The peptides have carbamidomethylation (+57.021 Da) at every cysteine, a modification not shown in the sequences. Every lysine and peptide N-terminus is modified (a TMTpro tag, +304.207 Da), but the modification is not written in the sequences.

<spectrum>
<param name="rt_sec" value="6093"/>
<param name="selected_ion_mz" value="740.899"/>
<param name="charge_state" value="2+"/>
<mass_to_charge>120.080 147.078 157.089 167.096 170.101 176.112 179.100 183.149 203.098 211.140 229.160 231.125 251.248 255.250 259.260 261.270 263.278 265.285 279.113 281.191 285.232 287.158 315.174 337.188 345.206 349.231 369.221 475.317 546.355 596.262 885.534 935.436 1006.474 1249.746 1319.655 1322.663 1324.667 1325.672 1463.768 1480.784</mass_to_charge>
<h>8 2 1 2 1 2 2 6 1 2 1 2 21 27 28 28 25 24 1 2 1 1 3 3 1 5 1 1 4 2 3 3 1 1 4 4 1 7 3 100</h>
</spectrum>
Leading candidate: GLAPIECFNR [highly likely]
Modifications: only the fixed ones | Calculated mass: 1479.7829 Da | Bond coverage: 3 of 9 | Neutral mass: 1479.783 Da | Residues whose order the peaks leave open: G1-L2, P4-E6, C7-R10
Marked peaks:
120.080	imm(F)
475.317	b(2)
546.355	b(3)
596.262	y(4)
885.534	b(6)
935.436	y(7)
1006.474	y(8)
1480.784	precursor

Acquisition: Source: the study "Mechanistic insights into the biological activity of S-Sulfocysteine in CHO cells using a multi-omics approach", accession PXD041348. The sample was obtained from Cricetulus griseus. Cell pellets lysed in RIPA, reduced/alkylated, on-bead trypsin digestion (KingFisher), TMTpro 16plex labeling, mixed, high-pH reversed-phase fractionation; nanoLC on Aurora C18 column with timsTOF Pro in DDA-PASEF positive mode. The protease used was trypsin. Instrument of acquisition: timsTOF Pro.